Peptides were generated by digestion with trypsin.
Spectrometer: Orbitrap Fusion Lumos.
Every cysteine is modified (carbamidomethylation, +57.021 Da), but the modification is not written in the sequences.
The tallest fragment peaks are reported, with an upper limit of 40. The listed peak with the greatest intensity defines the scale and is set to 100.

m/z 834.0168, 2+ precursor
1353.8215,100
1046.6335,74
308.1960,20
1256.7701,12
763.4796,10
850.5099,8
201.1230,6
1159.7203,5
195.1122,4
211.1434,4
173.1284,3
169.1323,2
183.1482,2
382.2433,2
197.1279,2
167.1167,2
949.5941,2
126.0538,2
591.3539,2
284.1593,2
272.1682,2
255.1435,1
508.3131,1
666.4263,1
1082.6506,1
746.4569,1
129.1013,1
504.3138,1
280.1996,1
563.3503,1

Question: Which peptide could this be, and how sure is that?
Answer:
1) SLIPPIPVSPPILAPR, 0.99

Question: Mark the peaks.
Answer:
1353.8215	y13
1046.6335	y10
308.1960	internal IPP
1256.7701	y12
763.4796	y7
850.5099	y8
201.1230	b2
1159.7203	y11
195.1122	internal PP
211.1434	internal IP
173.1284	a2
169.1323	internal PV-CO
183.1482	internal IP-CO
197.1279	internal PV
167.1167	internal PP-CO
949.5941	y9
284.1593	internal PVS
272.1682	y2
255.1435	y2-NH3
508.3131	b5
666.4263	y6
746.4569	y7-NH3
504.3138	internal PPIPV

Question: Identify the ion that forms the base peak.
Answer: The signal at m/z 1353.8215 is annotated y13: the last 13 residues (PPIPVSPPILAPR), charge 1+.

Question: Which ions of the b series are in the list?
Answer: b2 and b5.